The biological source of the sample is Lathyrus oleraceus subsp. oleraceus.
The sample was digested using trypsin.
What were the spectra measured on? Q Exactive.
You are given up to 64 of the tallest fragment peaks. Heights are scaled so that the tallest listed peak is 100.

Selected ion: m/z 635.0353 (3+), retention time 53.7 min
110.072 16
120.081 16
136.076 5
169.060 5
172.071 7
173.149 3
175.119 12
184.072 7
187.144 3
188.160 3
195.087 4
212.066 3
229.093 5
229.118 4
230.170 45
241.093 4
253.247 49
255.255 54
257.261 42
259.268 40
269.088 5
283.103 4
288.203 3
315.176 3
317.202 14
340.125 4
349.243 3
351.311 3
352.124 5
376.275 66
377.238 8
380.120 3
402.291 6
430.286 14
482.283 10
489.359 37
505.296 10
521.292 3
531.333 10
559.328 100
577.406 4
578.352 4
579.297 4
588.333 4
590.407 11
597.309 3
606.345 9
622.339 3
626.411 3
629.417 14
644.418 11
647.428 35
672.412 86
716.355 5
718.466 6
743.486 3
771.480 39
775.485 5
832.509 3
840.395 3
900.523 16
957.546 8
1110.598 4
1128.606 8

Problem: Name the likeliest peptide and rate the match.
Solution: (+229.16)-SIEIVEGNGGAGTIK(+229.16) (99%)

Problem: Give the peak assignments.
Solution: {"172.071": "internal GN", "229.093": "internal GNG", "229.118": "internal VE", "230.170": "intact tag", "317.202": "b_1", "376.275": "y_1", "402.291": "a_2", "430.286": "b_2", "489.359": "y_2", "531.333": "a_3", "559.328": "b_3", "590.407": "y_3", "629.417": "y_4-H2O", "644.418": "a_4", "647.428": "y_4", "672.412": "b_4", "718.466": "y_5", "743.486": "a_5", "771.480": "b_5", "775.485": "y_6", "832.509": "y_7", "900.523": "b_6", "957.546": "b_7", "1110.598": "b_9-H2O", "1128.606": "b_9"}

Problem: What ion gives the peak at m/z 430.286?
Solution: m/z 430.286 is due to b_2, that is, the first 2 residues (SI), charge 1+.